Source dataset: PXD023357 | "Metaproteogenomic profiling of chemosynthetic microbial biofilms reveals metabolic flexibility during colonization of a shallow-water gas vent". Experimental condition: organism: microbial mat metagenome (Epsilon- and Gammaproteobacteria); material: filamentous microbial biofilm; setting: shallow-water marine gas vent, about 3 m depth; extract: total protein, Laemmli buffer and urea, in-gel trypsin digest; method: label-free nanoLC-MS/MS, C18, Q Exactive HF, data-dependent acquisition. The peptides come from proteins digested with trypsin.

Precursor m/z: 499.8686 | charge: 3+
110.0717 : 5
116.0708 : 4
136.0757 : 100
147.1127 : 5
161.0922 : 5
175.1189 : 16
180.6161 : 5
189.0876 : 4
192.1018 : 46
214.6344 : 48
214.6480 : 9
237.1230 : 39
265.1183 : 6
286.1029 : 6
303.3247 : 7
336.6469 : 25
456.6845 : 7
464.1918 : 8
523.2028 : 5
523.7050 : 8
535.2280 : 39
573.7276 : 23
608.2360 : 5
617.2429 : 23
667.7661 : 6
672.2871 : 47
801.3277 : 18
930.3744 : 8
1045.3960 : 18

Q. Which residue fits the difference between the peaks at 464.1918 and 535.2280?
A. The gap amounts to 71.0362; the matching residue is alanine (A) at residue mass 71.0371.

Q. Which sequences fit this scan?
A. YTSTS(+27.99)EEHAC(+57.02)ER (0.90)

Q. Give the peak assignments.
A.
136.0757 immonium Y
672.2871 y5+
237.1230 a2+
535.2280 y4+
336.6469 y5++
617.2429 y10++
573.7276 y9++
801.3277 y6+
1045.3960 y8+
175.1189 y1+
930.3744 y7+
464.1918 y3+
456.6845 y7-H2O++
265.1183 b2+
667.7661 y11++
608.2360 y10-H2O++
523.2028 y8++
161.0922 internal TS-CO
110.0717 immonium H
189.0876 internal TS

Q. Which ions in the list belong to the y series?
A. y1, y3, y4, y5, y6, y7, y8, y9, y10 and y11.

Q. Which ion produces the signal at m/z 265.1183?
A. The m/z 265.1183 peak is b2+, meaning the first 2 residues (YT), charge 1+.